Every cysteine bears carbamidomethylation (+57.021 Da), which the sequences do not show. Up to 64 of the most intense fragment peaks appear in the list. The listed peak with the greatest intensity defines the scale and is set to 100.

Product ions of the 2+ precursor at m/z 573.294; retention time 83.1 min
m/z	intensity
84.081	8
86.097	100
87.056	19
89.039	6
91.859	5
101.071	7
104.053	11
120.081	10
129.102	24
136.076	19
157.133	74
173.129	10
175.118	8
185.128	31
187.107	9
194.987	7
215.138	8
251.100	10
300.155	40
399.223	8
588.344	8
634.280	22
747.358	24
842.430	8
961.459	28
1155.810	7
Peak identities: y(1) 175.118 | y(6) 634.280 | y(7) 747.358 | y(9) 961.459 | b(2) 185.128 | b(3) 300.155 | b(4) 399.223 | a(2) 157.133 | immonium L/I 86.097
Sequence: AIDVIDEAGSR
P(correct): 65%
Competing matches: AIDVLDEAGSR, probability 30%
Leucine and isoleucine cannot be told apart here.
Precursor neutral mass: 1144.573 Da

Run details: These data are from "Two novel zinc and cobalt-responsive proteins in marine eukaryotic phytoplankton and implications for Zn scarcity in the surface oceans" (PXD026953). The sample: organism: Thalassiosira pseudonana; strain: CCMP1335; material: whole cells; treatment: zinc added (no cobalt); time: log phase; medium: EDTA-buffered trace metal seawater medium. enzyme=trypsin. Instrument for these spectra: Q Exactive.